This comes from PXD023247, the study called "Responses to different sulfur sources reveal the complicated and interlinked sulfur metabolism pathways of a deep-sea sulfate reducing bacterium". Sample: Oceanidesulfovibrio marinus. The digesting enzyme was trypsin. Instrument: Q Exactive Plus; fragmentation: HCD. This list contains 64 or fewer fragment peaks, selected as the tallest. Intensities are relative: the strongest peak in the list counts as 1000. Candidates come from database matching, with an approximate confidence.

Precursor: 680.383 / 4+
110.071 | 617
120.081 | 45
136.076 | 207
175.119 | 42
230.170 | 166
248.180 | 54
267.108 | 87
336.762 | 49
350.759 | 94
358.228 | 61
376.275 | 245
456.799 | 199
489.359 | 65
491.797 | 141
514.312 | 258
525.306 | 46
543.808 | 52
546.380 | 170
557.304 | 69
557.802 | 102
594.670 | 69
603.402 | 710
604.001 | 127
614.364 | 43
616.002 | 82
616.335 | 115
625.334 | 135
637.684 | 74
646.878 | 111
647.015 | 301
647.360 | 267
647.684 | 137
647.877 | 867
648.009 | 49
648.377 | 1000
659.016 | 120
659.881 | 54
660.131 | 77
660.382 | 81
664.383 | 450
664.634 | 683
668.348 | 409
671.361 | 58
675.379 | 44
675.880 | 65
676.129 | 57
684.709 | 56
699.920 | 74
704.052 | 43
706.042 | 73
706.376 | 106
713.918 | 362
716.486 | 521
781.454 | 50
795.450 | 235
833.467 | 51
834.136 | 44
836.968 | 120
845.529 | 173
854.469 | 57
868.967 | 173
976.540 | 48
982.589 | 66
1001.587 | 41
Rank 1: [TMT6plex]-K[TMT6plex]LPDDLSAQYM[Oxidation]HEIGGLK[TMT6plex] 99%
Mods: a TMT 6/10/11-plex tag on the N-terminus, a TMT 6/10/11-plex tag on K1, oxidation on M11 and a TMT 6/10/11-plex tag on K18
Calculated mass: 2717.5031 Da
Share of listed intensity explained: 58%
Cleavages seen: 12 of 17
Neutral mass: 2717.503 Da
Order not shown by the fragments: K1-L2, P3-D4, L6-Q9
Assignments:
110.071 imm(H)
136.076 imm(Y)
230.170 intact tag
267.108 HE internal
350.759 b2++
376.275 y1
456.799 b4++
489.359 y2
491.797 y7++
514.312 b5++
546.380 y3
603.402 y4
625.334 b12+++
664.383 p-CH4SO++++
664.634 p-CH4SO++++ M+1
668.348 b13+++
675.880 p-H2O++++
676.129 p-NH3++++
706.042 b14+++
706.376 b14+++ M+1
713.918 b9++
716.486 y5
795.450 b10++
845.529 y6
868.967 b11++
982.589 y7